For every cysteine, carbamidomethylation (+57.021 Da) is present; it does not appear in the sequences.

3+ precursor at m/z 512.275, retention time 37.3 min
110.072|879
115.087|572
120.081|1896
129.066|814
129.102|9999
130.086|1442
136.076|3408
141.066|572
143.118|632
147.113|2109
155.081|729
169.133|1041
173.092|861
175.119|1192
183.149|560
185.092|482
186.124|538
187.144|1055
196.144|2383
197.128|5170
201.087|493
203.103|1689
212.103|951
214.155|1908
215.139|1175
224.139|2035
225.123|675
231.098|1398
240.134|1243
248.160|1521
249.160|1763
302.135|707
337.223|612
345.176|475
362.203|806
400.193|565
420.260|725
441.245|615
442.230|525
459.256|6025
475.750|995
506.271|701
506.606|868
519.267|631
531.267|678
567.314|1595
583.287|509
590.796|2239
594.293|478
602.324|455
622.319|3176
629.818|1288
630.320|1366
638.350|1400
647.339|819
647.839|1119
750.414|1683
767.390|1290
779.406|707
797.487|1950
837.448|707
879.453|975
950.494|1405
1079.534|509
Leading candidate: QLLTEAEKYPNTK
Conf.: 0.99
Chemical formula: C68H111N17O23; Monoisotopic mass: 1533.8039 Da; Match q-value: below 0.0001; Protein match: Kynurenine 3-monooxygenase (KMO, A0A8C4GT33); Position in protein: 125-137; Measured neutral mass: 1533.803 Da; Order not fixed by the main ion series: Q1-L2
Peaks accounted for:
y1-H2O: 129.102
y4: 459.256
int(LT-H2O): 197.128
imm(Y): 136.076
y5: 622.319
y10 2+: 590.796
y1: 147.113
b2-H2O: 224.139
a2: 214.155
int(TE-CO): 203.103
y6: 750.414
b5-H2O: 567.314
y2: 248.160
y1-NH3: 130.086
y8: 950.494
b6-H2O: 638.350
int(TE): 231.098
b7-H2O: 767.390
int(LT): 215.139
y11 2+ iso1: 647.839
int(LT-CO): 187.144
y8 2+: 475.750
y7: 879.453
int(PN): 212.103
p-H2O 3+ iso1: 506.606
y3-NH3 2+: 173.092
y11 2+: 647.339
y3: 362.203
int(TEA): 302.135
p-H2O 3+: 506.271
y9-H2O 2+: 531.267
b2-NH3: 225.123
y4-H2O: 441.245
b3-H2O: 337.223
y4-NH3: 442.230
y9: 1079.534
int(EA): 201.087
y3-NH3: 345.176

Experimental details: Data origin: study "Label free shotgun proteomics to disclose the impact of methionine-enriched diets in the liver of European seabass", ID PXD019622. In terms of species, the sample is from Dicentrarchus labrax. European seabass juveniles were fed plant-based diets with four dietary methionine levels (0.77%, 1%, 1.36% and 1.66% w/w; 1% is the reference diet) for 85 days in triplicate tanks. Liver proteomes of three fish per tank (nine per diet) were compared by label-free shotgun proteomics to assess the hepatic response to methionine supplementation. The sample: material: liver; time: 85 days of feeding. The proteins were cleaved with trypsin. The experiment used Q Exactive as its mass spectrometer.